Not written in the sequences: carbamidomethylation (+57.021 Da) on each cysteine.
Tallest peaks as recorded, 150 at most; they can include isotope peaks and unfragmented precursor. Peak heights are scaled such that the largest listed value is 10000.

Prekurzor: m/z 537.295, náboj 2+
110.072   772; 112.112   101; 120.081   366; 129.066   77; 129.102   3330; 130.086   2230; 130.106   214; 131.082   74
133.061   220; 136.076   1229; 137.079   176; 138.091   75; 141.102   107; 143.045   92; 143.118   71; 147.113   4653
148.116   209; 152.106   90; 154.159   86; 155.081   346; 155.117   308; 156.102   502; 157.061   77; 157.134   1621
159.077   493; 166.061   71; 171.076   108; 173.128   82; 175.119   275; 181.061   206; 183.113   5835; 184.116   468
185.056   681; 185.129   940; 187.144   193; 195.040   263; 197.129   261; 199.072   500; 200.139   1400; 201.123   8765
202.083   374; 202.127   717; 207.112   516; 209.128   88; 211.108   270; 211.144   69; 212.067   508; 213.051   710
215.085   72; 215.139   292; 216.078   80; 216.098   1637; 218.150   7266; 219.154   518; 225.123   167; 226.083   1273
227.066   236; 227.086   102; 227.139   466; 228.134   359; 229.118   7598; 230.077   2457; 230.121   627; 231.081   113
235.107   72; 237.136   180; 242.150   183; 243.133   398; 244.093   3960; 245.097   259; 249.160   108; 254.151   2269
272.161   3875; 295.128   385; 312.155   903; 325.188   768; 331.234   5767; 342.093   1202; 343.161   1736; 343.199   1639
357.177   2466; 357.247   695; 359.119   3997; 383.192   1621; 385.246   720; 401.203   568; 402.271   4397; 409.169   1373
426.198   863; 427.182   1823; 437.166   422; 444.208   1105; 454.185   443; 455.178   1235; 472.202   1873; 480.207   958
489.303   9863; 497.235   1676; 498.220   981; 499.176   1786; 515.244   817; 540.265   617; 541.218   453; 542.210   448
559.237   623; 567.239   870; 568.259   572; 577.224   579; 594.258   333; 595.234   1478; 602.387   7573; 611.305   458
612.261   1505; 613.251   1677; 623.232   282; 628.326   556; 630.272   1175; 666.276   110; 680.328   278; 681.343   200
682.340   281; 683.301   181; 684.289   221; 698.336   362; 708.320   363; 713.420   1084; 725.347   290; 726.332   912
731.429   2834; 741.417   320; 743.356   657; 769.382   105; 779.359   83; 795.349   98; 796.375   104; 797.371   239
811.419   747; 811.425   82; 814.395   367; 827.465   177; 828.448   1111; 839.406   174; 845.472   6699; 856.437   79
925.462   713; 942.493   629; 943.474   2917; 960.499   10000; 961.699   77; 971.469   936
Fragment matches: y1 147.113 | y2 218.150 | y3 331.234 | y4 402.271 | y5 489.303 | y6 602.387 | y7 731.429 | y8 845.472 | y9 960.499 | b2 229.118 | b3 343.161 | b4 472.202 | b7 743.356 | b8 856.437 | y1-H2O 129.102 | y1-NH3 130.086 | y2-H2O 200.139 | y4-NH3 385.246 | y7-H2O 713.420 | y8-H2O 827.465 | y8-NH3 828.448 | y9-H2O 942.493 | y9-NH3 943.474 | b2-H2O 211.108 | b4-NH3 455.178 | b5-NH3 568.259 | b7-H2O 725.347 | b7-NH3 726.332 | a2 201.123 | a4 444.208 | SA-CO internal 131.082 | AL-CO internal 157.134 | SA internal 159.077 | AL internal 185.129 | DN-CO internal 202.083 | EL-CO internal 215.139 | NE-CO internal 216.098 | EL-H2O internal 225.123 | NE-H2O internal 226.083 | DN internal 230.077 | EL internal 243.133 | NE internal 244.093 | LSA-H2O internal 254.151 | LSA internal 272.161 | SALA internal 343.199 | NEL internal 357.177 | DNE internal 359.119 | ELSA internal 401.203 | y1-H2O 13C 130.106 | y1 13C 148.116 | a2 13C 202.127 | y2 13C 219.154 | NE-H2O internal 13C 227.086 | b2 13C 230.121 | DN internal 13C 231.081 | NE internal 13C 245.097
Shortlist:
* IDNELSALAK (99%)
Chemical formula: C46H80N12O17 | Explained intensity: 72% | Bonds covered: 9 of 9 | From protein: MICOS complex subunit MIC60 (LOC118270324, A0A9R0D698) | Protein positions: 542-551 | Taxon: Spodoptera frugiperda | Precursor neutral mass: 1072.575 Da | Order not shown by the fragments: none

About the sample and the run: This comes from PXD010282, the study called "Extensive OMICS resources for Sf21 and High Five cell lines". Organisms in this study: Spodoptera frugiperda and Trichoplusia ni. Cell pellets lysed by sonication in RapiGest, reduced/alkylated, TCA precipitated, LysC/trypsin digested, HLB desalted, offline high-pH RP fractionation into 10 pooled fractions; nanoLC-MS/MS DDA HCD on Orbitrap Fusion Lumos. Recorded for this sample: strain: Sf21; material: cells; extract: tryptic peptides, high pH reversed-phase prefractionated; method: MaxQuant Andromeda peak list, HCD FTMS. The sample was digested using trypsin. Fragment m/z values are singly charged equivalents where a charge could be assigned, and as recorded otherwise.